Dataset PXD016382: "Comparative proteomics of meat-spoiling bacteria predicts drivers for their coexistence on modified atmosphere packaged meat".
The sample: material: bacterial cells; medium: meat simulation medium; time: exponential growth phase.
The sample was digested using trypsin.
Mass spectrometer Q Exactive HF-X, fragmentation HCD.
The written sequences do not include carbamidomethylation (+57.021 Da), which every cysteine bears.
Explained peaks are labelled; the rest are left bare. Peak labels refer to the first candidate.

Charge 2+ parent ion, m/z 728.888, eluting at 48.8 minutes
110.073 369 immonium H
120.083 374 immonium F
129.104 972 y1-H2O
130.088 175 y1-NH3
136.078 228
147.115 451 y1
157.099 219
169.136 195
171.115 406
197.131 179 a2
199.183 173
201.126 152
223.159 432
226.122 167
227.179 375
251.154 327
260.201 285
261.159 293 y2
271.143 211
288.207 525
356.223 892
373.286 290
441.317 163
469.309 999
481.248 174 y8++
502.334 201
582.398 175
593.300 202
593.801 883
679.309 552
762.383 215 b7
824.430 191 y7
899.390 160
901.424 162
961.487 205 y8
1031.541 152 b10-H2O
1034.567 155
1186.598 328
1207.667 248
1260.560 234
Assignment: [Gln->pyro-Glu]-QLASLHESVTFNK (prob. 0.90)
Modified residues: cyclisation to pyroglutamate on the N-terminus | Monoisotopic mass: 1455.7358 Da | Bond coverage: 5 of 12 | From protein: UPF0358 protein BTBSAS_30079 (ylaN, A0A1D2LHW6) | Residues: 80-92 | Protein's organism: Brochothrix thermosphacta | Measured neutral mass: 1455.761 Da